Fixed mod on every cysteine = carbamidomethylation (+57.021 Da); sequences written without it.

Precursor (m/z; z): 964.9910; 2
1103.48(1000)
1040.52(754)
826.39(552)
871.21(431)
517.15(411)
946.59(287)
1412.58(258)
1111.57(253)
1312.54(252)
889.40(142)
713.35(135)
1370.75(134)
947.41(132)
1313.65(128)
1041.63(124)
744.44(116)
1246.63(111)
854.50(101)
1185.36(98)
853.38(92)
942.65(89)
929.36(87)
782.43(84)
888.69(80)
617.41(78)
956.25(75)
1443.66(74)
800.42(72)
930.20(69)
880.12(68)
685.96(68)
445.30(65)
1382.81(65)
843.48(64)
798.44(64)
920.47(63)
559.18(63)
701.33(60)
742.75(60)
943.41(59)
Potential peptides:
1) (+42.01)-ATVMNPGIPYVGGIPGGMR | 0.90
Mods: acetylation on the N-terminus | Precursor error: +1.4 ppm | Bonds covered: 7 of 18 | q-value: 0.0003 | From protein: Galectin (A0A8W8I555) | Residues the ladder does not order: A1-M4, P6-G7, P9-Y10, G12-I14, P15-R19
What each peak is:
- y5, 517.15
- y8, 744.44
- y9, 843.48
- y11, 1103.48
- y14, 1370.75
- y14 2+, 685.96
- y15 2+, 742.75
- b4, 445.30
- b5, 559.18
- b7, 713.35
- b8, 826.39
- b11, 1185.36
- b14, 1412.58
- a8, 798.44

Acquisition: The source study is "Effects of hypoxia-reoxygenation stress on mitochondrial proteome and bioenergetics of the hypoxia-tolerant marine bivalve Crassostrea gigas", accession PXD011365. Derived from Magallana gigas. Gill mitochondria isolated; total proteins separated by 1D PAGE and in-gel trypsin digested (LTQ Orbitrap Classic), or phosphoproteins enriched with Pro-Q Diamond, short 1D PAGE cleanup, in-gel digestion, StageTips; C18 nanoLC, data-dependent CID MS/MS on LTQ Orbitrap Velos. Peptides were generated by digestion with trypsin. Fragment ions were generated by CID. Fragment m/z values are accurate only to about 0.5.